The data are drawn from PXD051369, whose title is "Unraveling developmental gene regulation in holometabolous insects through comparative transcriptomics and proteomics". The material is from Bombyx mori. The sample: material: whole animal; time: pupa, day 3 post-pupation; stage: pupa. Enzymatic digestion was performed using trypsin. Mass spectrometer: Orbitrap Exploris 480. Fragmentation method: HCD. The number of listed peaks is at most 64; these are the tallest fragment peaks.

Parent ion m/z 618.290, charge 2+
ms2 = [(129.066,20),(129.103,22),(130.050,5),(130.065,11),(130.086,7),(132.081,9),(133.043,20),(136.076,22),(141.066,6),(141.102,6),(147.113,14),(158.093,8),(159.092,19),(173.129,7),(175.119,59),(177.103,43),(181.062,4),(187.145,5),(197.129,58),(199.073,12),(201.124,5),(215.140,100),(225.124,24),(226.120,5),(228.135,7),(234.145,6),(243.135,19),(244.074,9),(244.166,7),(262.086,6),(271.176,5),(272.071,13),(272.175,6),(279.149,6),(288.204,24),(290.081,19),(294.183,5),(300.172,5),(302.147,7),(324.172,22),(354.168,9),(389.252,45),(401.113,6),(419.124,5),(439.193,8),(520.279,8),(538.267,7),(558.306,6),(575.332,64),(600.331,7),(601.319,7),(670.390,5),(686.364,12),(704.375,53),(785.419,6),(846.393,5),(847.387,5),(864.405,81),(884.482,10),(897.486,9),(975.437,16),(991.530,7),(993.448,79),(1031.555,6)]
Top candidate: ELEC[Carbamidomethyl]EWTIR
Reliability: firm
Not ruled out: none close
Modified residues: carbamidomethylation on C4
Elemental formula: C53H82N14O18S
Calculated mass: 1234.5652 Da
Intensity explained: 63%
Backbone bonds with an ion: 7 of 8
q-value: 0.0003
Species: Bombyx mori
Annotation: {"133.043": "imm. C(cam)", "158.093": "y1-NH3", "159.092": "imm. W", "175.119": "y1", "215.140": "a2", "225.124": "b2-H2O", "243.135": "b2", "262.086": "internal-EC[Carbamidomethyl]-CO", "271.176": "y2-NH3", "272.071": "internal-EC[Carbamidomethyl]-H2O", "288.204": "y2", "290.081": "internal-EC[Carbamidomethyl]", "354.168": "b3-H2O", "389.252": "y3", "401.113": "internal-EC[Carbamidomethyl]E-H2O", "419.124": "internal-EC[Carbamidomethyl]E", "558.306": "y4-NH3", "575.332": "y4", "686.364": "y5-H2O", "704.375": "y5", "846.393": "y6-H2O", "847.387": "y6-NH3", "864.405": "y6", "975.437": "y7-H2O", "993.448": "y7"}